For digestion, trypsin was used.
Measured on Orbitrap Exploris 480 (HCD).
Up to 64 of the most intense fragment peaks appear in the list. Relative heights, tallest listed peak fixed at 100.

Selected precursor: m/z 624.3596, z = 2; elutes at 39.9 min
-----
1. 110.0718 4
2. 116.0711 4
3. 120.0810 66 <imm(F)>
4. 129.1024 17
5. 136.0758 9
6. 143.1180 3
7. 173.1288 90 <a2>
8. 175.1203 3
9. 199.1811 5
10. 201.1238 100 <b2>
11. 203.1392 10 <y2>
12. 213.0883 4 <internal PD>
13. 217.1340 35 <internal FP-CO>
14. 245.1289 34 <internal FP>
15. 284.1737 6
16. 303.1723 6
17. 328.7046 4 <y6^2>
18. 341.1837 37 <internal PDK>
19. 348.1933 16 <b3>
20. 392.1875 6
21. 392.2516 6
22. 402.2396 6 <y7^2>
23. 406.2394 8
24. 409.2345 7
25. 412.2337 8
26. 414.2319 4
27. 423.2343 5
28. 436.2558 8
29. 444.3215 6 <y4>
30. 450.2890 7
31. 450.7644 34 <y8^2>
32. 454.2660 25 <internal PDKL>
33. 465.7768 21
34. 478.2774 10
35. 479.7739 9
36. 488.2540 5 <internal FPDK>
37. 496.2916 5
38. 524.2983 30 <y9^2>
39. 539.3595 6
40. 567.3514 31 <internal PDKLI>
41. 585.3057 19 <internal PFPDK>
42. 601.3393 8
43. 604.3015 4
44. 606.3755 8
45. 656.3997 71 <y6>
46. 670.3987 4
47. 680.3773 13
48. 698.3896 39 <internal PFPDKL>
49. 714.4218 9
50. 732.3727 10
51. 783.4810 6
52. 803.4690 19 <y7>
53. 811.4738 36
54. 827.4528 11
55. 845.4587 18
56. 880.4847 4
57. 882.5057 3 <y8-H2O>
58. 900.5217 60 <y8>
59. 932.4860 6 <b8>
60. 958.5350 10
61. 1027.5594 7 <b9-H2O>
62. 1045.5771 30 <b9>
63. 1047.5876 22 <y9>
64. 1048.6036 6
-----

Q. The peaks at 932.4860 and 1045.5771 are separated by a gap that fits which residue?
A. The observed gap, 113.0911, agrees with the residue mass of leucine or isoleucine (L/I), 113.0841.

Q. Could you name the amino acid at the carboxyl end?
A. Residue: alanine (A).

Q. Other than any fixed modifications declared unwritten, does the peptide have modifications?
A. Nope.

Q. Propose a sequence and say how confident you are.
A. TVFPFPDKLIA
Confidence: very strong, 99%

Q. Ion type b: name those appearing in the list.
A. b2, b3, b8 and b9.

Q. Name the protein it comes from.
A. 2-oxoglutarate synthase subunit KorA (korA, Q6M1B3, Methanococcus maripaludis), residues 304 to 314.

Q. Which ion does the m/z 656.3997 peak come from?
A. The signal at m/z 656.3997 is annotated y6: the last 6 residues (PDKLIA), charge 1+.

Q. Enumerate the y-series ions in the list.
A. y2, y4, y6, y7, y8 and y9.